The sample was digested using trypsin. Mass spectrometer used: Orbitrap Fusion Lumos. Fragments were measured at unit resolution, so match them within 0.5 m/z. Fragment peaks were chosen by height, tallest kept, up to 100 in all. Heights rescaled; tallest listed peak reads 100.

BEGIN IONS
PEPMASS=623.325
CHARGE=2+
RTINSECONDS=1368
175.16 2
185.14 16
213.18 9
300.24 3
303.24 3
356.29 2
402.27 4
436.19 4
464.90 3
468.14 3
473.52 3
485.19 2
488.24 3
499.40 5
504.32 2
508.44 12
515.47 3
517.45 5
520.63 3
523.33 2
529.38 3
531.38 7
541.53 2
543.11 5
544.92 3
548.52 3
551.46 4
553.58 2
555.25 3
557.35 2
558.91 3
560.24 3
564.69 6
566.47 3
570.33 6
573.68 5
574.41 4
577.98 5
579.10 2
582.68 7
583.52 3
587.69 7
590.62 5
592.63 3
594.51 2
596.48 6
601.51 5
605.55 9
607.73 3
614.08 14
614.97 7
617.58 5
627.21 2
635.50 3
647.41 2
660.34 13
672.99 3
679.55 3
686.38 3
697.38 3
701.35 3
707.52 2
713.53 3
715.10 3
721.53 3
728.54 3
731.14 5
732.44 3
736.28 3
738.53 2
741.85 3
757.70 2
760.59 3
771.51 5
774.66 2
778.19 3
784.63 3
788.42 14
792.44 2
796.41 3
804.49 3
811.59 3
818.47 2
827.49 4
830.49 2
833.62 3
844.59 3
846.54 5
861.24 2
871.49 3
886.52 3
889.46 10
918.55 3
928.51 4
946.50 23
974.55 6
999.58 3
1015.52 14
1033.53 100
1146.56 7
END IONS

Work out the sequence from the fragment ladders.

Charge 2+ and m/z 623.325 put the neutral mass of the precursor at 1244.635 Da.

y-ion series, C-terminus onward, starting at 19.018 (water plus a proton):
y1 175.16: +156.14 = R
y2 303.24: +128.08 = K/Q
y3 402.27: +99.03 = V
y4 531.38: +129.11 = E
y5 660.34: +128.96 = E
y6 788.42: +128.08 = K/Q
y7 889.46: +101.04 = T
y8 946.50: +57.04 = G
y9 1033.53: +87.03 = S
y10 1146.56: +113.03 = L/I
How far from the last y ion to MH+? 99.08 = V

The b-ion series, read from the N-terminus, with a start of 1.007 (one proton):
b2 213.18: +212.17 = possibly D + P, or L/I + V
b3 300.24: +87.06 = S

VLSGTQEEVQR is the matched peptide, and its calculated mass is 1244.636 Da. The steps do not tell L from I or K from Q, so the letters chosen there are not shown by the ladders.

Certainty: 99%
Ions assigned:
m/z 175.16: y_1
m/z 303.24: y_2
m/z 402.27: y_3
m/z 531.38: y_4
m/z 660.34: y_5
m/z 788.42: y_6
m/z 889.46: y_7
m/z 946.50: y_8
m/z 1033.53: y_9
m/z 1146.56: y_10
m/z 213.18: b_2
m/z 300.24: b_3
m/z 871.49: y_7-H2O
m/z 928.51: y_8-H2O
m/z 1015.52: y_9-H2O
m/z 508.44: y_9-H2O 2+
m/z 697.38: b_7-H2O
m/z 827.49: b_8-NH3
m/z 185.14: a_2
m/z 614.08: p-H2O 2+